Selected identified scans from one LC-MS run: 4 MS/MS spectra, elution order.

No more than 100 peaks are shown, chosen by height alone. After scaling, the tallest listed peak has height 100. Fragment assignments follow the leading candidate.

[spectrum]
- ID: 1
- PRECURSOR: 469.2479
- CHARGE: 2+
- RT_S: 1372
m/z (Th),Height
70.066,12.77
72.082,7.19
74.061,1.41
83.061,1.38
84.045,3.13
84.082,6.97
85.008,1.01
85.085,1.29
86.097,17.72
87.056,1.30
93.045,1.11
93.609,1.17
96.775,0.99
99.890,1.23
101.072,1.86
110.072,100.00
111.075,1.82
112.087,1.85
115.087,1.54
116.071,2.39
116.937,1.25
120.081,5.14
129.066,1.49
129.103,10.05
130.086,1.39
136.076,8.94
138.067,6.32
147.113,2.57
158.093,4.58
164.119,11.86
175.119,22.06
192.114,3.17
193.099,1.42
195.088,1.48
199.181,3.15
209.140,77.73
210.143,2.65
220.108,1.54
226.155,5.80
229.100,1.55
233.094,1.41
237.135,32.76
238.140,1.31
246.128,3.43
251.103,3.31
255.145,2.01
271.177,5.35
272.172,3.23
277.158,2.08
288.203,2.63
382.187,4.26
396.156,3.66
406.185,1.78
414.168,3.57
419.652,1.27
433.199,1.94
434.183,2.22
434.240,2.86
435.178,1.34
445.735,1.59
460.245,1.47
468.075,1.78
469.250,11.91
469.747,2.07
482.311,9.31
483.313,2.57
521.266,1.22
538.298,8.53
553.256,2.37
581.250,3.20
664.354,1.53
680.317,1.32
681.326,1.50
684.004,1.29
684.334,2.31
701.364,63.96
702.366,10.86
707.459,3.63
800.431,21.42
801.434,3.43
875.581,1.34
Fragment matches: 175.12 is y1 +R, 288.20 is y2 +L, 538.30 is y4 +SY, 701.36 is y5 +Y, 800.43 is y6 +V, 237.14 is b2 +HV, 158.09 is y1-17, 271.18 is y2-17, 434.24 is y3-17, 684.33 is y5-17, 209.14 is a2, 460.25 is p-18(2+), 469.25 is p(2+), 233.09 is int. YS-18, 251.10 is int. YS, 396.16 is int. YSY-18, 414.17 is int. YSY, 72.08 is immonium V, 86.10 is immonium L/I, 110.07 is immonium H, 112.09 is immonium R-17, 136.08 is immonium Y, 111.08 is immonium H+i, 210.14 is a2+i, 238.14 is b2+i, 702.37 is y5+i, 801.43 is y6+i
What it could be:
* HVYSYLR [very strong, 99%]

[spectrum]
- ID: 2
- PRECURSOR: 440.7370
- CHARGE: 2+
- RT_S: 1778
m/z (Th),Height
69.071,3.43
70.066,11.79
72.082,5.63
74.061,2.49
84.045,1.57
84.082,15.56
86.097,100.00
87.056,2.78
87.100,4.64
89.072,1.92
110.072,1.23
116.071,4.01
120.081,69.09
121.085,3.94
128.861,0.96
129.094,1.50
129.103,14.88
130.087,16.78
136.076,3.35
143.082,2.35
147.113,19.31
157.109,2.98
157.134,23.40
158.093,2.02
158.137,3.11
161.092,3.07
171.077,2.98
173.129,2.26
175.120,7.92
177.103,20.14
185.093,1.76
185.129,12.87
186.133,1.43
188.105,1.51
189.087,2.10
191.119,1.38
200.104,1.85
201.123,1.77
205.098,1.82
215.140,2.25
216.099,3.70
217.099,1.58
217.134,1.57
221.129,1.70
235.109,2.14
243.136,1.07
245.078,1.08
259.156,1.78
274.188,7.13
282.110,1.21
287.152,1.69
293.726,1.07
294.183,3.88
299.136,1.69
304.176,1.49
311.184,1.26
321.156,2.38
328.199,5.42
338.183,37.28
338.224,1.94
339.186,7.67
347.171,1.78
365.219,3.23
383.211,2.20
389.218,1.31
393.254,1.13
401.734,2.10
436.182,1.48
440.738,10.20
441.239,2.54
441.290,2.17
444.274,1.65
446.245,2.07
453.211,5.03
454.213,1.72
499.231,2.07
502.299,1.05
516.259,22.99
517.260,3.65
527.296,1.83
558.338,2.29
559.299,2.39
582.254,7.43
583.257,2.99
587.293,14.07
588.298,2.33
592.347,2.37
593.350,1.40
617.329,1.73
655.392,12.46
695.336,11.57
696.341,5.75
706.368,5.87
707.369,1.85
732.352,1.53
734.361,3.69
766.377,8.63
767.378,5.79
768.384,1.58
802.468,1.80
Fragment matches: 147.11 is y1 +K, 294.18 is y2 +F, 365.22 is y3 +A, 304.18 is b2 +RF, 516.26 is b4 +PD, 587.29 is b5 +A, 734.36 is b6 +F, 129.10 is y1-18, 130.09 is y1-17, 706.37 is y6-18, 287.15 is b2-17, 499.23 is b4-17, 559.30 is a5, 440.74 is p(2+), 70.07 is immonium P, 84.08 is immonium K-17, 120.08 is immonium F, 121.09 is immonium F+i, 441.24 is p(2+)+i, 517.26 is b4+i, 588.30 is b5+i, 707.37 is y6-18+i
What it could be:
* RFPDAFK [strong, 95%]

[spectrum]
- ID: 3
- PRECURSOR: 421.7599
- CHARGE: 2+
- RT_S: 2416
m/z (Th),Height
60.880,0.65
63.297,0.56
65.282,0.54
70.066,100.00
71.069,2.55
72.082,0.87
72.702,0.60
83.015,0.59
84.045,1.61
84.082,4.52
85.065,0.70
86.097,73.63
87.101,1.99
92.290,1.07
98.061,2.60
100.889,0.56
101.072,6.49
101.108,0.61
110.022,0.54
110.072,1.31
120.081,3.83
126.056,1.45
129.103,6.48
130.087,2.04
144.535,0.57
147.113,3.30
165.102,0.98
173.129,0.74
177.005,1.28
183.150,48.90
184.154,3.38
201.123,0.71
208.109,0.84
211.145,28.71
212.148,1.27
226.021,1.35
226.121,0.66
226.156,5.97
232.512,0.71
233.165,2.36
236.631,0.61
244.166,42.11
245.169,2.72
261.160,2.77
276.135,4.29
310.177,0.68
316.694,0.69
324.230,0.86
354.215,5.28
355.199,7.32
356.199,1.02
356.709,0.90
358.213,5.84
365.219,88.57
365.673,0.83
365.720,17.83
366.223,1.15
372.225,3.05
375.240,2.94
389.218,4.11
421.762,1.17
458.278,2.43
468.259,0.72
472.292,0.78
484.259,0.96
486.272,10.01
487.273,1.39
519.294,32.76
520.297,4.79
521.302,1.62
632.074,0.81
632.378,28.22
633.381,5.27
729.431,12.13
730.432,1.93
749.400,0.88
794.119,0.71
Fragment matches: 147.11 is y1 +K, 244.17 is y2 +P, 372.23 is y3 +Q, 519.29 is y4 +F, 632.38 is y5 +L, 316.69 is y5(2+), 729.43 is y6 +P, 365.22 is y6(2+), 211.15 is b2 +LP, 324.23 is b3 +L, 129.10 is y1-18, 130.09 is y1-17, 226.16 is y2-18, 354.22 is y3-18, 355.20 is y3-17, 356.71 is y6-17(2+), 183.15 is a2, 421.76 is p(2+), 226.12 is int. QP, 233.17 is int. LF-28, 261.16 is int. LF, 276.14 is int. FQ, 358.21 is int. PLF, 389.22 is int. LFQ, 486.27 is int. PLFQ, 70.07 is immonium P, 84.05 is immonium Q-17, 84.08 is immonium K-17, 86.10 is immonium L/I, 101.07 is immonium Q, 101.11 is immonium K, 120.08 is immonium F, 71.07 is immonium P+i, 87.10 is immonium L/I+i, 184.15 is a2+i, 212.15 is b2+i, 245.17 is y2+i, 356.20 is y3-17+i, 365.72 is y6(2+)+i, 366.22 is y6(2+)+2i, 487.27 is int. PLFQ+i, 520.30 is y4+i, 521.30 is y4+2i, 633.38 is y5+i, 730.43 is y6+i
What it could be:
* LPLFQPK [very strong, 99%]

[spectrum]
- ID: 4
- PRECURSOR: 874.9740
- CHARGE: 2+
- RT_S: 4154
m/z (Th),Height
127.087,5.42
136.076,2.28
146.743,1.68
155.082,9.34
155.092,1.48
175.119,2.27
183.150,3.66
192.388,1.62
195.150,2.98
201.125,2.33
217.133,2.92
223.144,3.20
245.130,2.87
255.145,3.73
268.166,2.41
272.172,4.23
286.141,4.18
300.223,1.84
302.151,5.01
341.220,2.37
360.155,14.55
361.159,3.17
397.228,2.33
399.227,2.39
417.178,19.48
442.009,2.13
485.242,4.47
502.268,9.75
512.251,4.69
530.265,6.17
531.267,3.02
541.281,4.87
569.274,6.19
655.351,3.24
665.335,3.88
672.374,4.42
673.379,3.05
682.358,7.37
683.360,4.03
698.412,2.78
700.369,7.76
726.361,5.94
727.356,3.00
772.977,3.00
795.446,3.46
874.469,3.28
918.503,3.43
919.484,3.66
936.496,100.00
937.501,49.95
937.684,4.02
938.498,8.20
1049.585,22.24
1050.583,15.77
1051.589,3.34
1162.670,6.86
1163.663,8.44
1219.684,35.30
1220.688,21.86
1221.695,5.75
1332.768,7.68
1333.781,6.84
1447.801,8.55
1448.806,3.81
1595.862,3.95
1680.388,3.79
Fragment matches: 175.12 is y1 +R, 272.17 is y2 +P, 726.36 is y6, 936.50 is y8 +PI, 1049.59 is y9 +I, 1162.67 is y10 +L, 1219.68 is y11 +G, 1332.77 is y12 +L, 1447.80 is y13 +D, 155.08 is b2 +GP, 302.15 is b3 +F, 417.18 is b4 +D, 530.27 is b5 +L, 700.37 is b7 +GL, 255.15 is y2-17, 512.25 is b5-18, 569.27 is b6-18, 682.36 is b7-18, 795.45 is b8-18, 127.09 is a2, 502.27 is a5, 672.37 is a7, 217.13 is int. PF-28, 245.13 is int. PF, 268.17 is int. PIG, 286.14 is int. DLG, 360.16 is int. PFD, 399.23 is int. DLGL, 665.34 is int. PIGAYY, 136.08 is immonium Y, 361.16 is int. PFD+i, 531.27 is b5+i, 673.38 is a7+i, 683.36 is b7-18+i, 937.50 is y8+i, 938.50 is y8+2i, 1050.58 is y9+i, 1051.59 is y9+2i, 1220.69 is y11+i, 1221.70 is y11+2i, 1333.78 is y12+i, 1448.81 is y13+i
What it could be:
* GPFDLGLIPIGAYYPR [very strong, 99%]

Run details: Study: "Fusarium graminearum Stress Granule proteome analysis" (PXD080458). Derived from Fusarium graminearum. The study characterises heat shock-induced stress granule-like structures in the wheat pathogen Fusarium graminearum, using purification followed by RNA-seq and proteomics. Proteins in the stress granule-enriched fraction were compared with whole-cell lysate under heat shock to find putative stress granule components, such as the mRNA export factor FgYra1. Conditions of this sample: extract: stress granule-enriched fraction. Cleaved with trypsin. Mass spectrometer: Q Exactive.